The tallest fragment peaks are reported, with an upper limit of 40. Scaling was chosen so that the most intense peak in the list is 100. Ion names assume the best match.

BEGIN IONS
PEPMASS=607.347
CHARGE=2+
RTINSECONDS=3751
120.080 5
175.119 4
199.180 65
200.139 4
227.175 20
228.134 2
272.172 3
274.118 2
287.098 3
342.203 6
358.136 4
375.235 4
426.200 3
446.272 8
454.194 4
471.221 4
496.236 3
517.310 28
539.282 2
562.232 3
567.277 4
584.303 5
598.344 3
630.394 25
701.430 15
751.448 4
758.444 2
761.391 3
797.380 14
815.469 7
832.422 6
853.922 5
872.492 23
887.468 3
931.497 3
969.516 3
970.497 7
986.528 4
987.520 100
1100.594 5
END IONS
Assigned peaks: 175.119 [y1], 375.235 [y3], 446.272 [y4], 517.310 [y5], 630.394 [y6], 701.430 [y7], 815.469 [y8], 872.492 [y9], 987.520 [y10], 227.175 [b2], 342.203 [b3], 584.303 [b6], 969.516 [y10-H2O], 970.497 [y10-NH3], 496.236 [b5-NH3], 567.277 [b6-NH3], 199.180 [a2], 598.344 [precursor-H2O²⁺], 287.098 [int DGN], 358.136 [int DGNA]
Hits:
1. LIDGNAIAASLR (very high, 99%)
Modifications: none
Chemical formula: C52H92N16O17
Theoretical neutral mass: 1212.6826 Da
Share of listed intensity explained: 81%
Cleavages seen: 9 of 11
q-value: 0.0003
Neutral mass: 1212.679 Da

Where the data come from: Species in the dataset: Yarrowia lipolytica and Rhodotorula toruloides. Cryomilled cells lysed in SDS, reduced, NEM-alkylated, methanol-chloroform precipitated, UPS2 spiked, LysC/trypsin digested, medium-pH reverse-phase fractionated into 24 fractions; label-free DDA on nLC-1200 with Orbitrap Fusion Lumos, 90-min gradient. Conditions of this sample: strain: IFO0880; material: cells; method: label-free data-dependent acquisition, Orbitrap Fusion Lumos. Proteolysis was carried out with trypsin. Fragmentation method: HCD.